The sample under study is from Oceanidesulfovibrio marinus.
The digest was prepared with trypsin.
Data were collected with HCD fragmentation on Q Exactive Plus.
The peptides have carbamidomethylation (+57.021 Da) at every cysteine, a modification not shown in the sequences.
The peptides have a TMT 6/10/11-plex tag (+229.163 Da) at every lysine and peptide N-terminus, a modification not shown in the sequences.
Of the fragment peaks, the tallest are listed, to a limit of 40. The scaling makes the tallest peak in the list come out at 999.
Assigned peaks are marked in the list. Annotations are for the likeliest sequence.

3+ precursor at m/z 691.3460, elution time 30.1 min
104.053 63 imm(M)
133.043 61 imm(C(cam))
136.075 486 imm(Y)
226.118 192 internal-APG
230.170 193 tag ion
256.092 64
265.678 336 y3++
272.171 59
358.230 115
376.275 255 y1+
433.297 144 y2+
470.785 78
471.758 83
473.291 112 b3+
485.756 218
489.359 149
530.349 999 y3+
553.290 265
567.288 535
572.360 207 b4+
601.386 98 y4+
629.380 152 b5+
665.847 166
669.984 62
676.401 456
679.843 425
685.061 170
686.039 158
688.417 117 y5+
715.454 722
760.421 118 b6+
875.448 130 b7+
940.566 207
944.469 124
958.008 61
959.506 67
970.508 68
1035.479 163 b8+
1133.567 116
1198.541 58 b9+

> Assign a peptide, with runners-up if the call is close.
GSVVGMDCYGESAPGK (confident)

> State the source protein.
Transketolase (tkt, A0A6P1ZK50), residues 632 to 647.

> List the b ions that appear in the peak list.
b3, b4, b5, b6, b7, b8 and b9.

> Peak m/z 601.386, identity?
Ion y4+ is the peak at m/z 601.386: the last 4 residues (APGK), charge 1+.